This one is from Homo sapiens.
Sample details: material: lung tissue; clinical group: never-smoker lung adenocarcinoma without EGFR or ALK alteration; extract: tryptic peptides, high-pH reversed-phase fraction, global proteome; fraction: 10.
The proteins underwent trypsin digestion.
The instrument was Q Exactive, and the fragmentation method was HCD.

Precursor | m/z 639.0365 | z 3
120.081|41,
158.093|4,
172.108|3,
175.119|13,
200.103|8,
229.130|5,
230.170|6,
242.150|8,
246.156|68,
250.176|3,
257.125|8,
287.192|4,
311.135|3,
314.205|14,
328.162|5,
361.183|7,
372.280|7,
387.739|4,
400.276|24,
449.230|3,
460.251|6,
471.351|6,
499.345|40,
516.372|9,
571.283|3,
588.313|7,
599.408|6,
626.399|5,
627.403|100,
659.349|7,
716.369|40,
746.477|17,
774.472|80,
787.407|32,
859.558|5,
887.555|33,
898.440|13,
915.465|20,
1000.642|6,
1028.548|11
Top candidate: (tmt)-GLVQFLLQAGAQVDAR
Confidence: confident
Molecular formula: C83[13C]4H144N23[15N]O24
Precursor error: -0.7 ppm
Share of listed intensity explained: 94%
Protein match: NF-kappa-B inhibitor epsilon (NFKBIE, O00221)
Protein's organism: Homo sapiens
Labelled peaks:
120.081|41 immonium F,
158.093|4 y1-17,
172.108|3 internal-QA-28,
175.119|13 y1,
200.103|8 internal-QA,
229.130|5 y2-17,
230.170|6 tag ion,
242.150|8 internal-LQ,
246.156|68 y2,
250.176|3 ?,
257.125|8 internal-QAG,
287.192|4 b1,
311.135|3 ?,
314.205|14 ?,
328.162|5 internal-QAGA,
361.183|7 y3,
372.280|7 a2,
387.739|4 ?,
400.276|24 b2,
449.230|3 y9-18^2+,
460.251|6 y4,
471.351|6 a3,
499.345|40 b3,
516.372|9 ?,
571.283|3 y5-17,
588.313|7 y5,
599.408|6 a4,
626.399|5 ?,
627.403|100 b4,
659.349|7 y6,
716.369|40 y7,
746.477|17 a5,
774.472|80 b5,
787.407|32 y8,
859.558|5 a6,
887.555|33 b6,
898.440|13 y9-17,
915.465|20 y9,
1000.642|6 b7,
1028.548|11 y10